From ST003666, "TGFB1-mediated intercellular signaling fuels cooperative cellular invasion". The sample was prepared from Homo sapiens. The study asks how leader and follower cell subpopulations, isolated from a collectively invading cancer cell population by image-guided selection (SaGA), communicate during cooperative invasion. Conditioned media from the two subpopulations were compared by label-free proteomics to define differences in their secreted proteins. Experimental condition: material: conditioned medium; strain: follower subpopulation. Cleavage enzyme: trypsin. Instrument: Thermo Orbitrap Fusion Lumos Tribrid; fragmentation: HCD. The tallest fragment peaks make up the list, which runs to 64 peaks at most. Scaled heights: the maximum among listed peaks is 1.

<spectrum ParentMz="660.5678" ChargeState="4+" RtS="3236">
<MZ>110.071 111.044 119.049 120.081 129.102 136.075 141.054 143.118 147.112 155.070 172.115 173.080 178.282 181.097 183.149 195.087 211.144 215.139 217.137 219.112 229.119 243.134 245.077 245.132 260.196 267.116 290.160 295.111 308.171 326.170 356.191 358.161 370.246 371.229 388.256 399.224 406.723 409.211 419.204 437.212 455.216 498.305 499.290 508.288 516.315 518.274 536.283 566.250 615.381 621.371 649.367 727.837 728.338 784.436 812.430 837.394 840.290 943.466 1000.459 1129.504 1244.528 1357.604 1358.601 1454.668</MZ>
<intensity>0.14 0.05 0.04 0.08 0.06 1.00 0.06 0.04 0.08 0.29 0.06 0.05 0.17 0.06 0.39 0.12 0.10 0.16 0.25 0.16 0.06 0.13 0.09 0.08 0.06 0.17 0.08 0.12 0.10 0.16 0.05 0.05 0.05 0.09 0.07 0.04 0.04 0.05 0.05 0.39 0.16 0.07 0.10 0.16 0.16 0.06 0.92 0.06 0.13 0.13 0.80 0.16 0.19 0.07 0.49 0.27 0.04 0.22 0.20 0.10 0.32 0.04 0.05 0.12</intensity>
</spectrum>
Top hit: HGLEVIYMIEPIDEYC[Cysteinyl]VQQLK, probability 90%
Molecular formula: C117H183N27O36S3
Precursor error: -2.3 ppm
Matched intensity: 90%
Protein match: Heat shock protein HSP 90-alpha (HSP90AA1, P07900)
Precursor neutral mass: 2638.242 Da
Order taken from the database: H1-G2, I9-E10
Labelled peaks: y1+ 147.112, y2+ 260.196, y3+ 388.256, y4+ 516.315, y5+ 615.381, y6+ 837.394, y6++ 419.204, y7+ 1000.459, y8+ 1129.504, y9+ 1244.528, y10+ 1357.604, y11+ 1454.668, y11++ 727.837, b2+ 195.087, b3+ 308.171, b4+ 437.212, b4++ 219.112, b5+ 536.283, b6+ 649.367, b7+ 812.430, b7++ 406.723, b8+ 943.466, y1-H2O+ 129.102, y3-H2O+ 370.246, y3-NH3+ 371.229, y4-H2O+ 498.305, y4-NH3+ 499.290, b3-H2O+ 290.160, b5-H2O+ 518.274, a5+ 508.288, a6+ 621.371, a7+ 784.436, PI-CO internal 183.149, PI internal 211.144, LE-CO internal 215.139, MI-CO internal 217.137, EV internal 229.119, LE internal 243.134, DE internal 245.077, MI internal 245.132, YM-CO internal 267.116, YM internal 295.111, PID internal 326.170, VQQ internal 356.191, IDE internal 358.161, GLEV internal 399.224, EPID internal 455.216, PIDEYC[Cysteinyl] internal 840.290, imm H 110.071, imm Y 136.075, y11++ iso1 728.338, y10+ iso1 1358.601